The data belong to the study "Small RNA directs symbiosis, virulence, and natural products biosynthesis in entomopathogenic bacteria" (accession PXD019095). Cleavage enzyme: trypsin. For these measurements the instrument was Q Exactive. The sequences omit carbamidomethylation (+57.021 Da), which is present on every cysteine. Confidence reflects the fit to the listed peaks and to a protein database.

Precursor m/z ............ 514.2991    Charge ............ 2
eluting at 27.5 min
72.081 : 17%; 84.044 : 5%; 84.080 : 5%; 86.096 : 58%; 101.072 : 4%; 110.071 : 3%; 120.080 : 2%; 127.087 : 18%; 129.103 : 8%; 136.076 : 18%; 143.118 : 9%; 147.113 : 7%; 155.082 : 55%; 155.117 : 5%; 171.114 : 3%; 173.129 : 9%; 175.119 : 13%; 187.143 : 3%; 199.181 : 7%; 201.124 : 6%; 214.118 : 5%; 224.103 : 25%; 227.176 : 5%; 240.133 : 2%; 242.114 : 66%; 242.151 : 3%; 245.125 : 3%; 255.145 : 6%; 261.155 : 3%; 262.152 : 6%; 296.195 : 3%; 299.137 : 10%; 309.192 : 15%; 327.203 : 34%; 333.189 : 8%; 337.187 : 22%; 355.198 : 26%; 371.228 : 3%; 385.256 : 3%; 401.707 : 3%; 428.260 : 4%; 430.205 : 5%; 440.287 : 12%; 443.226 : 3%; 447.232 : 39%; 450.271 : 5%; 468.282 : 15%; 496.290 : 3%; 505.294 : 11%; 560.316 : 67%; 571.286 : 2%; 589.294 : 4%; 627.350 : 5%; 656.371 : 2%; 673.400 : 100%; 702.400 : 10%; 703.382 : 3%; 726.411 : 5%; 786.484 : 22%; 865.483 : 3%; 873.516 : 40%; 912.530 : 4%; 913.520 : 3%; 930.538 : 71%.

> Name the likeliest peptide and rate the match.
* PGSILINASR: very strong, 99%

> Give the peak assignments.
673.40 y6; 930.54 y9; 560.32 y5; 242.11 b3; 86.10 imm. L/I; 155.08 b2; 873.52 y8; 447.23 y4; 327.20 a4; 355.20 b4; 224.10 b3-H2O; 786.48 y7; 337.19 b4-H2O; 127.09 a2; 468.28 b5; 175.12 y1; 440.29 a5; 505.29 parent-H2O++; 173.13 int SI-CO; 333.19 y3; 199.18 int IL-CO; 262.15 y2; 201.12 int SI; 227.18 int IL; 430.21 y4-NH3; 450.27 b5-H2O; 214.12 a3; 912.53 y9-H2O; 428.26 y8-H2O++; 245.13 y2-NH3; 371.23 int GSIL; 913.52 y9-H2O iso1; 656.37 y6-NH3